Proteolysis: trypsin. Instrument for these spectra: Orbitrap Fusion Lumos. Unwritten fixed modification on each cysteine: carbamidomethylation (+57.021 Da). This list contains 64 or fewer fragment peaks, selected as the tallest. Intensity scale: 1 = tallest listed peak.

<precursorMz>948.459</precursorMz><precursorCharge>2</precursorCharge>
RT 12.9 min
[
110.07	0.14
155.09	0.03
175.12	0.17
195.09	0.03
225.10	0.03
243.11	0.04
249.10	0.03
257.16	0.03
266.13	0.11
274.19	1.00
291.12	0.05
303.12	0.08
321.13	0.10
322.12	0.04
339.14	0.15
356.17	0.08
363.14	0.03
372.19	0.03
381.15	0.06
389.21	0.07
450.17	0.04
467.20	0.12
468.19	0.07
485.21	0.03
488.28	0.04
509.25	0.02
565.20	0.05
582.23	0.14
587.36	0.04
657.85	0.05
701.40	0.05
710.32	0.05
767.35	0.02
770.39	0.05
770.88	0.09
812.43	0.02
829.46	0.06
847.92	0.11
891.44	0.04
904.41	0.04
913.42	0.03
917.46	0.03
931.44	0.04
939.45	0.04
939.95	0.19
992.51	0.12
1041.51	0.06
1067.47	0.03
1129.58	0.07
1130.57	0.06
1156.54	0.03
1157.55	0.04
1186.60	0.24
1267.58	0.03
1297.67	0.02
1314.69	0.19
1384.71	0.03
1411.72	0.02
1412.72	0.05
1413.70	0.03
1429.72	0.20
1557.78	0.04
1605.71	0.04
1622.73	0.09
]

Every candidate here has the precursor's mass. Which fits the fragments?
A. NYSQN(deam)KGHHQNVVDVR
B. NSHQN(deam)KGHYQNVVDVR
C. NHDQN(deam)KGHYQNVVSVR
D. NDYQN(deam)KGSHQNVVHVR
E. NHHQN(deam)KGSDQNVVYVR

Option B.

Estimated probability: 99%
Peak labels: y2 (274.19); y10 (1186.60); y12 (1429.72); y11 (1314.69); prec-NH3(2+) (939.95); y1 (175.12); b3 (339.14); H immonium (110.07); b5 (582.23); b4 (467.20); y8 (992.51); y14(2+) (847.92); internal HQ (266.13); b3-H2O (321.13); y13-NH3(2+) (770.88); b14 (1622.73); y9 (1129.58); y3 (389.21); internal HQN(deam) (381.15); y7 (829.46); y6 (701.40); b6 (710.32); y11(2+) (657.85); y13-H2O(2+) (770.39); b5-NH3 (565.20); prec-H2O(2+) (939.45); b4-NH3 (450.17); y13 (1557.78); internal QN (243.11); y4 (488.28); y15(2+) (891.44); b14-NH3 (1605.71); y5 (587.36); b3-NH3 (322.12); b8 (904.41); y2-NH3 (257.16); internal GH (195.09); internal SH (225.10); y3-NH3 (372.19); b9 (1067.47); y12-H2O (1411.72); internal HQN(deam)K (509.25); b7 (767.35); y11-NH3 (1297.67); y7-NH3 (812.43)